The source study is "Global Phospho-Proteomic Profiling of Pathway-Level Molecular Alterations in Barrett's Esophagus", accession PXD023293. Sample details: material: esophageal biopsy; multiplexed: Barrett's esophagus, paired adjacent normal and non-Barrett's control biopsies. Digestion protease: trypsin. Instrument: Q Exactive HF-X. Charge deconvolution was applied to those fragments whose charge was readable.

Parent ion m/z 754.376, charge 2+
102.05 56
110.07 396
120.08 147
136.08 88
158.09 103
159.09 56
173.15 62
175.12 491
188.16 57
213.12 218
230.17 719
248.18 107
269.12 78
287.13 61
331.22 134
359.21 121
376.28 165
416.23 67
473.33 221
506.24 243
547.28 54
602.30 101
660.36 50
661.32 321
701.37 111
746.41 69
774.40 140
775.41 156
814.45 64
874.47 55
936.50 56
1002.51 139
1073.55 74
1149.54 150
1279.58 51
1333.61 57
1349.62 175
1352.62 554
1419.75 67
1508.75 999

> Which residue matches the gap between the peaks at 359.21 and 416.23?
Here the gap is 57.02, a match for glycine (G) with its residue mass of 57.02.

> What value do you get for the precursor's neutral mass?
A neutral mass of 1506.737 Da follows from (m/z − 1.00728) × 2.

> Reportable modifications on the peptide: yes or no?
Yes. Modification list: a TMT 6/10/11-plex tag on the N-terminus.

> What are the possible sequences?
[TMT6plex]-EGMNIVEAMER
Chance of being right: 0.99

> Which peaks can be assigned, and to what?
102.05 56 imm. E
110.07 396 unassigned
120.08 147 unassigned
136.08 88 unassigned
158.09 103 y1-NH3+
159.09 56 unassigned
173.15 62 unassigned
175.12 491 y1+
188.16 57 unassigned
213.12 218 unassigned
230.17 719 intact tag
248.18 107 unassigned
269.12 78 unassigned
287.13 61 y2-NH3+
331.22 134 a1+
359.21 121 b1+
376.28 165 unassigned
416.23 67 b2+
473.33 221 unassigned
506.24 243 y4+
547.28 54 b3+
602.30 101 unassigned
660.36 50 unassigned
661.32 321 b4+
701.37 111 unassigned
746.41 69 a5+
774.40 140 b5+
775.41 156 unassigned
814.45 64 unassigned
874.47 55 unassigned
936.50 56 unassigned
1002.51 139 b7+
1073.55 74 b8+
1149.54 150 y10+
1279.58 51 unassigned
1333.61 57 unassigned
1349.62 175 unassigned
1352.62 554 unassigned
1419.75 67 unassigned
1508.75 999 unassigned

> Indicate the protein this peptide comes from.
Peptidyl-prolyl cis-trans isomerase A (PPIA, P62937), residues 134 to 144.